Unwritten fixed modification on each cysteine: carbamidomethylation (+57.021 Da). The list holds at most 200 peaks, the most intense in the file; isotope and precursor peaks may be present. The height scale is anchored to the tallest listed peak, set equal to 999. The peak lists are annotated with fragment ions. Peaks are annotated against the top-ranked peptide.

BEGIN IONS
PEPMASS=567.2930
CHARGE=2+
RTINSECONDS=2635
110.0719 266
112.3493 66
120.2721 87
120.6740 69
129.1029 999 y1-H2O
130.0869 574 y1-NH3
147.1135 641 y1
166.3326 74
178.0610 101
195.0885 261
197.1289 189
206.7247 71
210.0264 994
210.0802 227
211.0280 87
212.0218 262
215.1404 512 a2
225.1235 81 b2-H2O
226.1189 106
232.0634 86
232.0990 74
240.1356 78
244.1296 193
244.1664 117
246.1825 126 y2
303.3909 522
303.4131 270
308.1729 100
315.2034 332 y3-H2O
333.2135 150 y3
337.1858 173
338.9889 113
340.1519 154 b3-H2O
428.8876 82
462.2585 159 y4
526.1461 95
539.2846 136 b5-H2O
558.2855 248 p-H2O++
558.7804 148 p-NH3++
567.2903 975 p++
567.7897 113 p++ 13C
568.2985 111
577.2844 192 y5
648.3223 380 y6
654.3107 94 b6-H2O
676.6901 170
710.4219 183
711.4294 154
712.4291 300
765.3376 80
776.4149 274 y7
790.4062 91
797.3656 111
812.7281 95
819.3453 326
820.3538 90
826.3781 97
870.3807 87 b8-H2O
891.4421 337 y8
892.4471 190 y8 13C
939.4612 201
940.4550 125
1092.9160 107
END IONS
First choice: ELDKADESVK, 99%
Mods: none
Precursor error: +9.0 ppm
Intensity explained: 50%
Protein match: Small ribosomal subunit protein uS15m (bonsai, Q8WTC1)
Protein positions: 66-75
Species: Drosophila melanogaster

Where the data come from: Derived from Drosophila melanogaster. The peptides result from digestion with trypsin. Fragmentation used: HCD.